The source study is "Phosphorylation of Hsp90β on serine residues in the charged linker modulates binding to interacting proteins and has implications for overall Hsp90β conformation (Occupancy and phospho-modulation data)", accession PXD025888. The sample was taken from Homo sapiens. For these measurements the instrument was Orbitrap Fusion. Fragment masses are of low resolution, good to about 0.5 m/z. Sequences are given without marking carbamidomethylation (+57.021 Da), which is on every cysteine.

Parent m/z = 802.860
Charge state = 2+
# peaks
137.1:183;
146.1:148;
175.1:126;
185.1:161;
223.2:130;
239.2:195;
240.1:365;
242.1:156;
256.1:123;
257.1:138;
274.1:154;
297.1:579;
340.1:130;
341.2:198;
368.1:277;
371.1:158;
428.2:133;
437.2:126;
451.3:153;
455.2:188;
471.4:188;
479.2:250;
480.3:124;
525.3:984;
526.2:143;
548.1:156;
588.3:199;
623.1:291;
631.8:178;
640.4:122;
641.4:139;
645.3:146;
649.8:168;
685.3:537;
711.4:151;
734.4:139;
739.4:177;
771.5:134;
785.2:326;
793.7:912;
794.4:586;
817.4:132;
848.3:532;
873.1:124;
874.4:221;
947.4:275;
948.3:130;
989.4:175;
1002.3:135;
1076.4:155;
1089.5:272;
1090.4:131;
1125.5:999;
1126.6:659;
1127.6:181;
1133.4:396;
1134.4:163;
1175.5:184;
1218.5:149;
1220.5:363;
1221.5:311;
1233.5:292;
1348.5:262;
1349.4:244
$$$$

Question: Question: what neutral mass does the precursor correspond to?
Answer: 1603.705 Da, calculated as (m/z − 1.00728) × 2.

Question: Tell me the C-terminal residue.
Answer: That is lysine (K).

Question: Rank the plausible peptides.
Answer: QQGASGEVYCPSGEK[+8.0142]
Conf.: 0.99

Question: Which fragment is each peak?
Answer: 341.2 is y3, 428.2 is y4, 525.3 is y5, 685.3 is y6, 848.3 is y7, 947.4 is y8, 1076.4 is y9, 1133.4 is y10, 1220.5 is y11, 1348.5 is y13, 257.1 is b2, 137.1 is y1-H2O, 240.1 is b2-NH3, 297.1 is b3-NH3, 368.1 is b4-NH3, 455.2 is b5-NH3, 793.7 is p-H2O 2+, 526.2 is y5 isotope, 948.3 is y8 isotope, 1134.4 is y10 isotope, 1221.5 is y11 isotope, 1349.4 is y13 isotope

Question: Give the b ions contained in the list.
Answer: b2.

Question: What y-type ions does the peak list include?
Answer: y3, y4, y5, y6, y7, y8, y9, y10, y11 and y13.